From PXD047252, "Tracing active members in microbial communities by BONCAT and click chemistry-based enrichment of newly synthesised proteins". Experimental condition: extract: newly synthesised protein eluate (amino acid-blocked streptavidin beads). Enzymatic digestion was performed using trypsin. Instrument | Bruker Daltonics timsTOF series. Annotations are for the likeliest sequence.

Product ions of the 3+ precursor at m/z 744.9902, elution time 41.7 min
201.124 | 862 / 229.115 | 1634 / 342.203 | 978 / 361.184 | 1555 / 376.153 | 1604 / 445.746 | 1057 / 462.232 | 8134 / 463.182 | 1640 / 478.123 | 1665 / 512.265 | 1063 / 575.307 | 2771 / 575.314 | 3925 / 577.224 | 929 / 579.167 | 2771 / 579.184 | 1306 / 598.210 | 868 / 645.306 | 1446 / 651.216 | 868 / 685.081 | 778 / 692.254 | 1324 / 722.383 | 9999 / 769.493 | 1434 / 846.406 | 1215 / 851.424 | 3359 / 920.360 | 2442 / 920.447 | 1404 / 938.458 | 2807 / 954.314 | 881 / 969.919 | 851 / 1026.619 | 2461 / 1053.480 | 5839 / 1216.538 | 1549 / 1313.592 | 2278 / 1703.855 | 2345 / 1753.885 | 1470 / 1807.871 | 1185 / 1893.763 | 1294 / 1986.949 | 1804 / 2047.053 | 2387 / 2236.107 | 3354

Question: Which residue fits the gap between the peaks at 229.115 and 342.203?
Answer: Subtraction gives 113.088, which matches the residue mass of leucine or isoleucine (L/I) (113.084).

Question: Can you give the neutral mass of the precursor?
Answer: In daltons, 2231.949, from (m/z − 1.00728) × 3.

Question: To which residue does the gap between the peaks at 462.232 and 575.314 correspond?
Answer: That is a gap of 113.082, so it matches leucine or isoleucine (L/I) (residue mass 113.084).

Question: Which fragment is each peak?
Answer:
201.124  a2
229.115  b2
342.203  b3
361.184  y3
462.232  y4
463.182  PYDS internal
478.123  SDC(cam)D internal
512.265  b5-H2O
575.314  y5
645.306  b6
722.383  y6
851.424  y7
920.360  b8
920.447  y8-H2O
938.458  y8
1053.480  y9
1216.538  y10
1313.592  y11

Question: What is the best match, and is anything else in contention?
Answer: DLITSDC(cam)DPYDSEFITGER (0.99)

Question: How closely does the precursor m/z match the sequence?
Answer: m/z (calc) = 744.9916; error = -1.8 ppm.